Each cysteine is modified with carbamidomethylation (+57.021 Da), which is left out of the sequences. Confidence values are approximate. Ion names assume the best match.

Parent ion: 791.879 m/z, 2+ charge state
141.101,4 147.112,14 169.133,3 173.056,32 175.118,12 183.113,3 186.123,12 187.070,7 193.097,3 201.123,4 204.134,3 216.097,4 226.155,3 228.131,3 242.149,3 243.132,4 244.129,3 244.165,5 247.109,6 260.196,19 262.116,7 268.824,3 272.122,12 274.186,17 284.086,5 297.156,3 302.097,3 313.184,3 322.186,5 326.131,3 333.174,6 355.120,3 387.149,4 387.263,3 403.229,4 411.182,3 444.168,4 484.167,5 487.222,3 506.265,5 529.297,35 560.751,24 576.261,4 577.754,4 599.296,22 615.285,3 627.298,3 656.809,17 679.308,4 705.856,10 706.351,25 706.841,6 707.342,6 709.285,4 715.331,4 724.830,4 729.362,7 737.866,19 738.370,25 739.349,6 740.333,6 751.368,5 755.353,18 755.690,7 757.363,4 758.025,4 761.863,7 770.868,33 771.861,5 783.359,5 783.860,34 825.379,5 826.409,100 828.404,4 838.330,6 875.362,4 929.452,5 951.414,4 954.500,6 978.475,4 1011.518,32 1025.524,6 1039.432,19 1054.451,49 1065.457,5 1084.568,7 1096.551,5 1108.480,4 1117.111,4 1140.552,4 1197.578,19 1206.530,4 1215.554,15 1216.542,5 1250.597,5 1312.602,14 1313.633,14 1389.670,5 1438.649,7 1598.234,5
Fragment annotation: 175.118 -> y1, 243.132 -> a2, 272.122 -> int. VDG, 274.186 -> y2, 284.086 -> int. DGE-H2O, 302.097 -> int. DGE, 403.229 -> y3, 506.265 -> y8(2+), 599.296 -> y10(2+), 656.809 -> y11(2+), 706.351 -> y12(2+), 729.362 -> y5, 783.359 -> precursor-NH3(2+), 826.409 -> y6, 954.500 -> y7, 1011.518 -> y8, 1140.552 -> y9, 1197.578 -> y10, 1312.602 -> y11
Proposed peptide: (+42.01)-EVDGEGKPYYEVR [0.90]
Modified residues: acetylation on the N-terminus
Theoretical neutral mass: 1581.7311 Da
Intensity explained: 32%
Source protein: Dipeptidyl peptidase 3 (DPP3, Q9NY33)
Protein's organism: Homo sapiens
Order taken from the database: none

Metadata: Organism(s): Homo sapiens. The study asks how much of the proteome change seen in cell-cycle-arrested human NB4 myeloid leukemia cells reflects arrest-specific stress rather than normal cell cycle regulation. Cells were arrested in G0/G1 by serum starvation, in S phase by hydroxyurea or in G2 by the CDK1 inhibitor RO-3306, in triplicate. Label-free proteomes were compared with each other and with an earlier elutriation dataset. Sample details: strain: NB4; material: cells; medium: RPMI-1640; method: label-free nanoLC-MS/MS, Q Exactive, Top10 HCD. The peptides result from digestion with trypsin. The peptide ions were fragmented by HCD.